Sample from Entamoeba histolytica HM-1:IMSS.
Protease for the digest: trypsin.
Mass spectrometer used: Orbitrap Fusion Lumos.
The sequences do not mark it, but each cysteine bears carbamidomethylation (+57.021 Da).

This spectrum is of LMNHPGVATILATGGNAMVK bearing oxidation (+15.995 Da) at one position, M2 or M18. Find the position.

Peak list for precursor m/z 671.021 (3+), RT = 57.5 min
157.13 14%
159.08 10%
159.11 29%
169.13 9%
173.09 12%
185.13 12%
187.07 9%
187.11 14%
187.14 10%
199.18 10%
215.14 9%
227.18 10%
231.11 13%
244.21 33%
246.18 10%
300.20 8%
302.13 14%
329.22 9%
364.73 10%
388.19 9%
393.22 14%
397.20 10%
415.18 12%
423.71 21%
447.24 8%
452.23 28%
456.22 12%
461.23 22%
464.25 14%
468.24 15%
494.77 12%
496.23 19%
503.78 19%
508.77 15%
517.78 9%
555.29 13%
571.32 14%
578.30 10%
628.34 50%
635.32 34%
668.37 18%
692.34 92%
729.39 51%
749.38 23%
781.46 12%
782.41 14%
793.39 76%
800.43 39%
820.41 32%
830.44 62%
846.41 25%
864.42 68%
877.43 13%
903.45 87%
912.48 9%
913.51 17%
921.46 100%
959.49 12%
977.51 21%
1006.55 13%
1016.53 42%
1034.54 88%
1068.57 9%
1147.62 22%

The fragment evidence, y7 at 692.34, b9 at 921.46 and b10 at 1034.54, agrees with M18 but not with M2. Position of the modification: M18. Written out: LMNHPGVATILATGGNAM(ox)VK.

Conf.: secure
Peaks accounted for: y2 = 246.18 | y3 = 393.22 | y4 = 464.25 | y5 = 578.30 | y6 = 635.32 | y7 = 692.34 | y8 = 793.39 | y8 2+ = 397.20 | y9 = 864.42 | y10 = 977.51 | b4 = 496.23 | b7 = 749.38 | b8 = 820.41 | b9 = 921.46 | b9 2+ = 461.23 | b10 = 1034.54 | b10 2+ = 517.78 | b11 = 1147.62 | y3-CH4SO = 329.22 | y6-CH4SO = 571.32 | y7-CH4SO = 628.34 | y8-CH4SO = 729.39 | y8-H2O 2+ = 388.19 | y9-CH4SO = 800.43 | y9-H2O = 846.41 | y9-H2O 2+ = 423.71 | y10-CH4SO = 913.51 | y10-H2O = 959.49 | b9-H2O = 903.45 | b9-H2O 2+ = 452.23 | b10-H2O = 1016.53 | b10-H2O 2+ = 508.77 | a4 = 468.24 | a10 = 1006.55 | int(LA-CO) = 157.13 | int(TG) = 159.08 | int(AT) = 173.09 | int(LA) = 185.13 | int(TI-CO) = 187.14 | int(IL-CO) = 199.18 | int(TI) = 215.14 | int(IL) = 227.18